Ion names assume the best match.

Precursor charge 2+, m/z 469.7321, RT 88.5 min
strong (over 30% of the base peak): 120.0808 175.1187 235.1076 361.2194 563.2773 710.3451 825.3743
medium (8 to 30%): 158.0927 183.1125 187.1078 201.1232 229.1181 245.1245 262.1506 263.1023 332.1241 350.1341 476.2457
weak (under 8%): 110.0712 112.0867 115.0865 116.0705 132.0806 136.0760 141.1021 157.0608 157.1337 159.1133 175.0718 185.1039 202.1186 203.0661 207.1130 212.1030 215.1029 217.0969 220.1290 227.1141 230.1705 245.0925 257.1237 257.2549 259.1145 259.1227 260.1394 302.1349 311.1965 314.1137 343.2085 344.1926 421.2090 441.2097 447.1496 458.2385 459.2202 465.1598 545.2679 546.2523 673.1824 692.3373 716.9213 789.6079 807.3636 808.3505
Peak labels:
m/z 112.0867: Imm-R-NH3
m/z 120.0808: Imm-F
m/z 158.0927: y1-NH3
m/z 159.1133: int VS-CO
m/z 175.0718: int SD-CO
m/z 175.1187: y1
m/z 187.1078: int VS
m/z 201.1232: a2
m/z 203.0661: int SD
m/z 207.1130: int FS-CO
m/z 215.1029: int DV
m/z 217.0969: int FS-H2O
m/z 229.1181: b2
m/z 235.1076: int FS
m/z 245.1245: y2-NH3
m/z 262.1506: y2
m/z 263.1023: int DF
m/z 302.1349: int SDV
m/z 332.1241: int DFS-H2O
m/z 343.2085: y3-H2O
m/z 344.1926: y3-NH3
m/z 350.1341: int DFS
m/z 361.2194: y3
m/z 458.2385: y4-H2O
m/z 459.2202: y4-NH3
m/z 465.1598: int DFSD
m/z 476.2457: y4
m/z 545.2679: y5-H2O
m/z 546.2523: y5-NH3
m/z 563.2773: y5
m/z 692.3373: y6-H2O
m/z 710.3451: y6
m/z 807.3636: y7-H2O
m/z 808.3505: y7-NH3
m/z 825.3743: y7
Best candidate: LDFSDVSR
Probability: 99%
Precursor error: -0.9 ppm; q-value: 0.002; Source protein: Uncharacterized protein (MGAL_10B069891, A0A8B6E7E0); Location: 110-117; Measured neutral mass: 937.450 Da

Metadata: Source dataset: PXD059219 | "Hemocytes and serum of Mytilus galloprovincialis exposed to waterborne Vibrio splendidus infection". The biological material was derived from Mytilus galloprovincialis. Sample conditions: run type: fraction series; material: hemocytes; tmt mix: 5 control and 5 Vibrio splendidus infected pools; fraction: high pH fraction 1. Protease used: trypsin. Instrument of acquisition: LTQ Orbitrap Elite.